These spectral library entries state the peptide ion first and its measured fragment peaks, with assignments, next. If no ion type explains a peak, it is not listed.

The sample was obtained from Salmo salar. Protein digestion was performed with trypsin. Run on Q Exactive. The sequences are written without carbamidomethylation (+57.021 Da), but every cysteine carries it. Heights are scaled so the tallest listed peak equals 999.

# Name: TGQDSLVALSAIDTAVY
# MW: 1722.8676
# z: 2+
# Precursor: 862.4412
m/z          rel. int.    annotation
--------------------------------------
182.081      607          y1+
270.108      678          b3-NH3+
281.149      796          y2+
387.188      937          SAID internal
402.163      664          b4+
584.264      741          b6-H2O+
602.272      693          b6+
683.336      383          b7-H2O+
701.346      781          b7+
754.382      745          b8-H2O+
772.391      999          b8+
867.456      425          b9-H2O+
885.479      727          b9+
954.486      466          b10-H2O+
972.504      132          b10+
1025.522     741          b11-H2O+
1043.527     471          b11+
//
Certainty: confident, 99%

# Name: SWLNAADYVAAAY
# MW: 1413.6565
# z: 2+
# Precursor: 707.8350
m/z          rel. int.    annotation
--------------------------------------
182.081      999          y1+
246.124      425          a2+
253.118      440          y2+
274.119      733          b2+
372.151      72           NAAD internal
378.164      65           DYV internal
572.282      172          b5+
626.300      73           b6-NH3+
758.338      296          b7+
903.404      62           b8-H2O+
904.386      88           b8-NH3+
921.404      439          b8+
1020.486     140          b9+
//
Certainty: confident, 99%

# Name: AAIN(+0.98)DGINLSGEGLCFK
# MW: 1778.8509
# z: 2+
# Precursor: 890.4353
m/z          rel. int.    annotation
--------------------------------------
288.082      367          N(+0.98)DG internal
344.146      315          IN(+0.98)D internal
401.168      189          IN(+0.98)DG internal
454.212      716          y3+
543.243      125          b6+
567.296      175          y4+
624.317      615          y5+
735.341      61           y6-H2O+
753.356      143          y6+
810.379      551          y7+
819.385      59           y15++
879.404      67           y8-H2O+
897.412      999          y8+
1010.497     389          y9+
1106.533     135          y10-H2O+
1107.521     163          y10-NH3+
1124.541     849          y10+
1294.639     352          y12+
1409.661     59           y13+
1410.662     76           y13+ isotope
1507.656     127          y14-NH3+
1524.711     254          y14+
//
Certainty: fairly confident, 95%

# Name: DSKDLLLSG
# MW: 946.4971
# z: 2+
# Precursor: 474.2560
m/z          rel. int.    annotation
--------------------------------------
163.071      999          y2+
173.128      72           LS-CO internal
201.123      258          LS internal
229.118      162          DL internal
258.144      71           y3-H2O+
313.149      108          b3-H2O+
331.162      127          b3+
342.202      241          DLL internal
357.213      137          KDL internal
408.224      56           y8-NH3++
428.177      190          b4-H2O+
444.247      104          SKDL internal
446.188      375          b4+
470.297      137          KDLL internal
531.277      65           a5+
541.262      163          b5-H2O+
559.272      457          b5+
644.360      129          a6+
654.342      216          b6-H2O+
672.357      510          b6+
757.445      45           a7+
767.426      48           b7-H2O+
785.436      68           b7+
//
Certainty: confident, 99%